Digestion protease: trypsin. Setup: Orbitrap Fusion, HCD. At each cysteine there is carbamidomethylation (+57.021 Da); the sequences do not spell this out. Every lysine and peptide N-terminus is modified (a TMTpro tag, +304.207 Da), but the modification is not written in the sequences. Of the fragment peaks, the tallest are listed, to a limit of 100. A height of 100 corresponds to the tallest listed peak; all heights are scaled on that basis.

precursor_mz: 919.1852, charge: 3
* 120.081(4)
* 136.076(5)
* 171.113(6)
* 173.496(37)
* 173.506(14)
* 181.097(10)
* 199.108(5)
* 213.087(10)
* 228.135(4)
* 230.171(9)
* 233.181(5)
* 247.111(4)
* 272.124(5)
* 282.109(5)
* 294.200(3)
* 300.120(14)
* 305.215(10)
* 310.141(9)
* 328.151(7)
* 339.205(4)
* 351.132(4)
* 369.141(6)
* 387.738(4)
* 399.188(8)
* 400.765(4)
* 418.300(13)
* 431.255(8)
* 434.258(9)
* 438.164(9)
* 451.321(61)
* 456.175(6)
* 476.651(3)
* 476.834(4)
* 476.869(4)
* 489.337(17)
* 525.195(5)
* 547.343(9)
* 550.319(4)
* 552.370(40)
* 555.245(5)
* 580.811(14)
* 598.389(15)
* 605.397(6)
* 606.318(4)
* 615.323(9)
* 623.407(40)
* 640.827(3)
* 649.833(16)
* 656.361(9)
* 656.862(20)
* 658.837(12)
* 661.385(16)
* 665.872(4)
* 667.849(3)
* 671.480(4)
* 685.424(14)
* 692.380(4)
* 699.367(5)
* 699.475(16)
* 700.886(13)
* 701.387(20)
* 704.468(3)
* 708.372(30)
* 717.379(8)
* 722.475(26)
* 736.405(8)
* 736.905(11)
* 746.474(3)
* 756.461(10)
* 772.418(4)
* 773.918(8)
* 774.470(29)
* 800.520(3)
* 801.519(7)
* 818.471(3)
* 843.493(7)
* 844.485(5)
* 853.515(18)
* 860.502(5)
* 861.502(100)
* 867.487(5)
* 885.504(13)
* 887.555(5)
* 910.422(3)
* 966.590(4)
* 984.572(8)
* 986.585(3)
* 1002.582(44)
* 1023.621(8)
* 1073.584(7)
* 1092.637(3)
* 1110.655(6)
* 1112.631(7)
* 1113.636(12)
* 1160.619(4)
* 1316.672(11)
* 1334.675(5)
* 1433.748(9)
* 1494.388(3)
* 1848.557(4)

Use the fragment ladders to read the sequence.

Precursor (3+) at m/z 919.1852: neutral mass 2754.534 Da.

The y series is read from the C-terminus and starts from water plus a proton (19.018):
y1 451.321: +432.303 = K(+304.21)
y2 552.370: +101.049 = T
y3 623.407: +71.037 = A
y4 722.475: +99.068 = V
y5 853.515: +131.040 = M
y7 1023.621: +170.106 = a gap, perhaps A + V, or G + L/I
y8 1110.655: +87.034 = S
Mass difference, last y ion to MH+: 1644.89 = unidentified residues

Series: b; read from: N-terminus; start: a proton (1.007):
b1 434.258: +433.251 = E with the terminal +304.21
b2 547.343: +113.085 = L/I
b3 661.385: +114.042 = N
b4 774.470: +113.085 = L/I
b5 861.502: +87.032 = S
b7 1073.584: +212.082 = a gap, perhaps D + P
b8 1160.619: +87.035 = S
b10 1334.675: +174.056 = possibly S + S
b11 1433.748: +99.073 = V

b 1433.748 plus y 1110.655 differs from the neutral mass plus two protons by 212.15 = a gap, perhaps L/I + V

So far the sequence reads ELNLS<212.082>S<174.056>V<212.15>S<170.106>MVATK, with masses in place of the unread parts. I and L are not distinguished.

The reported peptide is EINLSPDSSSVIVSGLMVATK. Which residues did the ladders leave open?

Gap 212.082 -> PD (212.080)
Gap 174.056 -> SS (174.064)
Gap 212.15 -> IV (212.152)
Gap 170.106 -> GL (170.106)
The peptide's calculated mass is 2754.533 Da.

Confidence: 0.99
Matched peaks: 282.11 int(SPD-H2O), 300.12 int(SPD), 305.22 intact tag, 434.26 b1, 451.32 y1, 547.34 b2, 552.37 y2, 605.40 y3-H2O, 623.41 y3, 661.39 b3, 704.47 y4-H2O, 722.48 y4, 746.47 a4, 756.46 b4-H2O, 774.47 b4, 843.49 b5-H2O, 853.52 y5, 861.50 b5, 1023.62 y7, 1073.58 b7, 1092.64 y8-H2O, 1110.66 y8, 1160.62 b8, 1316.67 b10-H2O, 1334.68 b10, 1433.75 b11
Another precursor seems to contribute: LAPITSDPTEAAAVGAVEASFK (3+), giving 489.34 b2, 598.39 y2, 685.42 y3, 699.48 b4, 800.52 b5, 885.50 y5, 887.56 b6, 984.57 y6, 1002.58 b7, 1112.63 y8